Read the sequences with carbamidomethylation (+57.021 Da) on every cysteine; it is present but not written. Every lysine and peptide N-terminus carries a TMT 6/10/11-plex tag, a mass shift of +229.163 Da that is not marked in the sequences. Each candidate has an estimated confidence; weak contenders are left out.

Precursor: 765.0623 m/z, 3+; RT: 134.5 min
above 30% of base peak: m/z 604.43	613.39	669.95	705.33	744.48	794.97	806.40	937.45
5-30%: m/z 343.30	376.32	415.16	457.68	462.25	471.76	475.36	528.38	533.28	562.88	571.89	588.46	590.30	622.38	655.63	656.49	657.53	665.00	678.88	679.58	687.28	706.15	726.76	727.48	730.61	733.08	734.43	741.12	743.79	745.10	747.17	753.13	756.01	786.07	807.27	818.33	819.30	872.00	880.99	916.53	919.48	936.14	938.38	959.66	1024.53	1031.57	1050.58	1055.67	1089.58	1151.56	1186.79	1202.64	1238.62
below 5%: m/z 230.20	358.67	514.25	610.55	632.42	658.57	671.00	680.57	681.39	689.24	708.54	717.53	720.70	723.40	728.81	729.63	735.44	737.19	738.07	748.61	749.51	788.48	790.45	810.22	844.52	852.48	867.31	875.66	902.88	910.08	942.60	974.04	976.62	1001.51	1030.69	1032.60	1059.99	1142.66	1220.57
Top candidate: YGHELLISTLMTN[Deamidated]GADTAR
Probability correct: 0.99
Error: +1.2 ppm
Bonds covered: 12 of 18
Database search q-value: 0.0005
Source protein: Serine/threonine-protein phosphatase 6 regulatory ankyrin repeat subunit C (ANKRD52, Q8NB46)
Residues: 349-367
Interpreted peaks:
ion	m/z
y4	462.25
y5	533.28
y6	590.30
y7	705.33
y8	806.40
y9	937.45
y10	1050.58
y11	1151.56
y12	1238.62
y14++	733.08
b5++	415.16
b6	942.60
b6++	471.76
b7	1055.67
b7++	528.38
b8	1142.66
b8++	571.89
b9++	622.38
b10++	678.88
b11++	744.48
b12++	794.97
b14++	880.99
b15++	916.53
b16++	974.04
b9-H2O++	613.39
b10-H2O++	669.95
b12-H2O++	786.07
y7 isotope	706.15
y8 isotope	807.27
y9 isotope	938.38

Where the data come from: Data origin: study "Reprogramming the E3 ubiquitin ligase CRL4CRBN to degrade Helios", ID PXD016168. Source organism: Homo sapiens. The sample: run type: fraction series; strain: Jurkat; material: cells; health: T-cell acute lymphoblastic leukemia cell line; time: 4 hours; tmt channels: vehicle (DMSO) x3, ALV1 1 µM, ALV2 1 µM; fraction: 8. Proteins were digested with trypsin. Precursors were fragmented using CID; instrument: Orbitrap Fusion Lumos. Fragment m/z values are accurate only to about 0.5.